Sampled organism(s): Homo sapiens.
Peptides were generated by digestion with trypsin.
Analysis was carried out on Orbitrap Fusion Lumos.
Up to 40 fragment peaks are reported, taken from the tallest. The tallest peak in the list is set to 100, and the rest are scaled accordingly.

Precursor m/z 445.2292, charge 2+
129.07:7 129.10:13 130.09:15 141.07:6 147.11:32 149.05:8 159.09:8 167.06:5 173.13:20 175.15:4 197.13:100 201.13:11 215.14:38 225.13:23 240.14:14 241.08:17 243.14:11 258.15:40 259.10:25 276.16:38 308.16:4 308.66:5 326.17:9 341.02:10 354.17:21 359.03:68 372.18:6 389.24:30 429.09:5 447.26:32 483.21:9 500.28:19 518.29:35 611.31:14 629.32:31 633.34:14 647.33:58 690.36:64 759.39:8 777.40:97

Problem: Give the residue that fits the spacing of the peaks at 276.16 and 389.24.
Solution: The observed gap, 113.08, agrees with the residue mass of leucine or isoleucine (L/I), 113.08.

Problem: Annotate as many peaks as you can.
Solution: y1 at 147.11 | y2 at 276.16 | y3 at 389.24 | y4 at 518.29 | y5 at 647.33 | b2 at 243.14 | b3 at 372.18 | y1-H2O at 129.10 | y1-NH3 at 130.09 | y2-H2O at 258.15 | y4-H2O at 500.28 | y5-H2O at 629.32 | b2-H2O at 225.13 | b3-H2O at 354.17 | b4-H2O at 483.21 | a2 at 215.14 | int(EE-H2O) at 241.08 | int(EE) at 259.10

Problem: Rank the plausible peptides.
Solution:
1) EIEELEK, 98%

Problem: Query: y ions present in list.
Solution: y1, y2, y3, y4 and y5.

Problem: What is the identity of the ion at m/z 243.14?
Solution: That peak, m/z 243.14, is b2: the first 2 residues (EI), charge 1+.

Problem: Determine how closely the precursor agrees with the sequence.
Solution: The error is -0.2 ppm relative to the theoretical m/z of 445.2293.

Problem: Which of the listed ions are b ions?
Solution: b2 and b3.